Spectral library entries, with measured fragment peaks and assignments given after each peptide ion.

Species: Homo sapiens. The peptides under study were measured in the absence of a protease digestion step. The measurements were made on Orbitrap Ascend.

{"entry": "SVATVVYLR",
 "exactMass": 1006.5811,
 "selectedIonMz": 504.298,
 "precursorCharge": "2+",
 "msms": [[120.081,202],[132.102,26],[133.086,21],[136.076,34,"imm Y"],[149.045,25],[159.113,297,"a2"],[162.091,18],[166.086,27],[173.129,44],[175.119,29,"y1"],[184.073,61],[185.165,285],[186.088,16],[187.108,75,"b2"],[201.124,22],[207.113,77],[213.160,73],[217.097,23],[219.134,25],[232.141,18],[235.108,28],[254.150,44],[257.197,19],[258.145,25,"b3"],[261.156,18],[281.051,43],[299.062,18],[317.176,17],[341.182,28,"b4-H2O"],[346.141,16],[359.194,19,"b4"],[416.037,34],[446.272,30],[451.266,50,"y3"],[459.279,19],[463.233,44],[494.757,21],[550.335,131,"y4"],[563.096,66],[587.353,41],[593.342,142],[599.116,25],[644.372,183],[649.313,121],[649.404,117,"y5"],[679.352,21],[708.367,72],[736.345,246],[750.450,155,"y6"],[755.406,29],[773.416,201],[778.382,18],[795.400,999],[803.485,85,"y7-H2O"],[808.456,19],[821.488,572,"y7"],[836.478,17],[842.430,31],[849.431,85],[860.448,193],[870.435,15],[876.431,23],[894.467,128],[936.464,34]]}
Confidence in the match: very strong

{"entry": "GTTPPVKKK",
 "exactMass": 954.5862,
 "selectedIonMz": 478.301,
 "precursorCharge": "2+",
 "msms": [[113.071,27],[129.102,71,"y1-H2O"],[130.087,56,"y1-NH3"],[136.687,23],[141.066,28,"b2-H2O"],[147.113,44,"y1"],[171.113,31],[196.108,25],[197.093,39],[210.905,20],[213.174,20],[214.119,21],[218.244,22],[242.114,158,"b3-H2O"],[275.209,26,"y2"],[294.113,25],[298.946,25],[341.018,32],[381.257,39],[386.372,28],[390.262,101,"y7-H2O 2+"],[422.276,50,"int. PPVK"],[439.706,26],[550.371,73,"int. PPVKK"],[599.424,165,"y5"],[678.469,201],[696.476,999,"y6"],[797.525,236,"y7"],[809.498,37],[937.582,136],[955.593,421,"prec"]]}
Confidence in the match: very strong